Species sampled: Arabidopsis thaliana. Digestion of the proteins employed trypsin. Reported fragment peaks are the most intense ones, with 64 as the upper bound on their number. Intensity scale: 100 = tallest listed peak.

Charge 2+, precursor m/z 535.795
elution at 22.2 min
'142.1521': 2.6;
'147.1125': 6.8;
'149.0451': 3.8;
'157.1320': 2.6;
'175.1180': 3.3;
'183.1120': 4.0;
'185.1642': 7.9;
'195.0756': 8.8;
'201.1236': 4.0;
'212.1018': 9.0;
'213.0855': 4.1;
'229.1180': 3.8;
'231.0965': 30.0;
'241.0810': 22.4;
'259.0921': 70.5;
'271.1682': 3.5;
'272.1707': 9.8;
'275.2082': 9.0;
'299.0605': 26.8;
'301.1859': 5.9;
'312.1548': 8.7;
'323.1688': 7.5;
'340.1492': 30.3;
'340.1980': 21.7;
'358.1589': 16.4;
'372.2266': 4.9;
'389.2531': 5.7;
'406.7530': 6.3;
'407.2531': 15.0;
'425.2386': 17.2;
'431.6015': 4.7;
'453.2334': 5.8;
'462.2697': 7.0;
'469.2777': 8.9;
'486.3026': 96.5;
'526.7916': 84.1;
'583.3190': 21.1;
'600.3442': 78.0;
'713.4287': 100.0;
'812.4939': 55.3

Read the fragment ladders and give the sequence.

The precursor is at m/z 535.795, its charge is 2+, and its neutral mass is 1069.575 Da.

Stepping through the y ions from the C-terminus, beginning from water plus a proton (19.018):
y1 147.1125: +128.0947 = K
y2 275.2082: +128.0957 = K
y3 389.2531: +114.0449 = N
y4 486.3026: +97.0495 = P
y5 600.3442: +114.0416 = N
y6 713.4287: +113.0845 = L/I
y7 812.4939: +99.0652 = V
Remainder from the last y ion to MH+: 258.09 = perhaps E + E

From the N-terminus, the b series, with one proton (1.007) as its origin:
b2 259.0921: +258.0848 = perhaps E + E
b3 358.1589: +99.0668 = V

These singly charged ions give only part of the sequence: <gap 258.0848>VLNPNKK. L is written for L/I.

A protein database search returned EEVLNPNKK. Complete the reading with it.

258.0848 = EE (calculated 258.085)
Peptide mass: 1069.577 Da (calculated).

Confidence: high, 99%
Labelled peaks: 147.1125 is y1 | 201.1236 is internal EV-28 | 212.1018 is internal NP | 229.1180 is internal EV | 231.0965 is a2 | 241.0810 is b2-18 | 259.0921 is b2 | 275.2082 is y2 | 340.1492 is b3-18 | 340.1980 is internal PNK | 358.1589 is b3 | 372.2266 is y3-17 | 389.2531 is y3 | 406.7530 is y7^2 | 453.2334 is b4-18 | 462.2697 is y8-18^2 | 469.2777 is y4-17 | 486.3026 is y4 | 526.7916 is precursor-18^2 | 583.3190 is y5-17 | 600.3442 is y5 | 713.4287 is y6 | 812.4939 is y7